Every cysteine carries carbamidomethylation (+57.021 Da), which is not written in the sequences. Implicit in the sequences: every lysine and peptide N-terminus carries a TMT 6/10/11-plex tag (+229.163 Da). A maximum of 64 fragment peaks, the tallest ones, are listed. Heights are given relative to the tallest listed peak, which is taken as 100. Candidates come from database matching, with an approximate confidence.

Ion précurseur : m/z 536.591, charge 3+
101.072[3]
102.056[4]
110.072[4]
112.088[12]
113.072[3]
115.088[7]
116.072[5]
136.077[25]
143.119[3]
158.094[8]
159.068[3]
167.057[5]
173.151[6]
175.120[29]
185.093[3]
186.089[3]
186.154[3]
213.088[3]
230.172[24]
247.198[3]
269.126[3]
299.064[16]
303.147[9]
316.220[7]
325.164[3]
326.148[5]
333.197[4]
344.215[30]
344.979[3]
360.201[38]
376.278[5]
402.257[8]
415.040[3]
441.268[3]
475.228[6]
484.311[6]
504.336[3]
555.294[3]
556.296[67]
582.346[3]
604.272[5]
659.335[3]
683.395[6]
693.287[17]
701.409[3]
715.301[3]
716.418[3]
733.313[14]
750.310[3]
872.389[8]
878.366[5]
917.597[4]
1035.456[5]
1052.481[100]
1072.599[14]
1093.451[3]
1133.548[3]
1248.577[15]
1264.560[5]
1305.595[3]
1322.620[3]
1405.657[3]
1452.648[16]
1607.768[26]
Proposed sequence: NPDYREEDGQR
Match confidence: 99%
PTMs: only the fixed ones | Formula: C63[13C]4H103N20[15N]O25 | Organism: Cupriavidus necator | Neutral mass: 1606.751 Da
Annotated peaks: [(101.072, "imm. Q"), (102.056, "imm. E"), (112.088, "imm. R-NH3"), (136.077, "imm. Y"), (158.094, "y_1-NH3"), (175.120, "y_1"), (185.093, "int(PD-CO)"), (186.089, "int(GQ)"), (213.088, "int(PD)"), (230.172, "cleaved tag"), (316.220, "a_1"), (344.215, "b_1"), (360.201, "y_3"), (441.268, "b_2"), (475.228, "y_4"), (556.296, "b_3"), (604.272, "y_5"), (715.301, "y_6-H2O"), (733.313, "y_6"), (872.389, "y_7-NH3"), (1035.456, "y_8-NH3"), (1052.481, "y_8"), (1133.548, "b_7"), (1248.577, "b_8"), (1264.560, "y_10"), (1305.595, "b_9"), (1607.768, "precursor")]

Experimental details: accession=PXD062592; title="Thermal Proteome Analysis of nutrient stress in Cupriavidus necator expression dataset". Organism of origin: Cupriavidus necator H16. Cleavage enzyme: trypsin. Mass spectrometer: Q Exactive. The peak lists were processed by MaxQuant, which moves fragments of known charge to their 1+ m/z.